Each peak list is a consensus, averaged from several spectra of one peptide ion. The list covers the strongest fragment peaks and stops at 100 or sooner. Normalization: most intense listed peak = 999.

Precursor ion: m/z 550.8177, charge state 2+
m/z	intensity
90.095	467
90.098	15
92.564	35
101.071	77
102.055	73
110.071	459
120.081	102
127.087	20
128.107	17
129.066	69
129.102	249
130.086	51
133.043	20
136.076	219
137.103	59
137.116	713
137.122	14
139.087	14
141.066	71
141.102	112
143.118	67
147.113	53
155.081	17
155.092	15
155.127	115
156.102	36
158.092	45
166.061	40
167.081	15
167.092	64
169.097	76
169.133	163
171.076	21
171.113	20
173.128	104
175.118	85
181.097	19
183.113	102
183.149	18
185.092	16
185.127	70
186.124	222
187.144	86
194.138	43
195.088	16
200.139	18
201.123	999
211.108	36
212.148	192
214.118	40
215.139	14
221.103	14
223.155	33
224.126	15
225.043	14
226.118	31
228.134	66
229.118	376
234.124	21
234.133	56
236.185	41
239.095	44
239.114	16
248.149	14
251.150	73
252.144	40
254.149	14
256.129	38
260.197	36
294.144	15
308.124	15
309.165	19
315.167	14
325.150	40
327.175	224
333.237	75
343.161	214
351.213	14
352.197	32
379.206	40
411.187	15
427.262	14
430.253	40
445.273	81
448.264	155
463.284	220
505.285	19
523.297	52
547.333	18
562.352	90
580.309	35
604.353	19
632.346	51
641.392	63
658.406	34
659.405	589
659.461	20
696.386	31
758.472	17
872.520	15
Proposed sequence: DLNVPVK[Label:13C(6)15N(2)]DGK[Label:13C(6)15N(2)]
Confidence: near certain, 99%
Lower-ranked matches: none in contention
Chemical formula: C35[13C]12H81N9[15N]4O16
Intensity explained: 49%
Backbone bonds with an ion: 8 of 9
Protein's organism: Escherichia coli
Residues the ladder does not order: D1-L2
Fragment annotation:
* 155.127 = y1
* 212.148 = y2
* 327.175 = y3
* 463.284 = y4
* 562.352 = y5
* 659.405 = y6
* 758.472 = y7
* 872.520 = y8
* 229.118 = b2
* 343.161 = b3
* 137.116 = y1-H2O
* 194.138 = y2-H2O
* 309.165 = y3-H2O
* 445.273 = y4-H2O
* 641.392 = y6-H2O
* 211.108 = b2-H2O
* 325.150 = b3-H2O
* 201.123 = a2
* 315.167 = a3
* 333.237 = int. PVK[Label:13C(6)15N(2)]
* 351.213 = int. VK[Label:13C(6)15N(2)]D
* 448.264 = int. PVK[Label:13C(6)15N(2)]D
* 505.285 = int. PVK[Label:13C(6)15N(2)]DG

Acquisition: The sample originates from Escherichia coli. Ion dissociation was performed by HCD.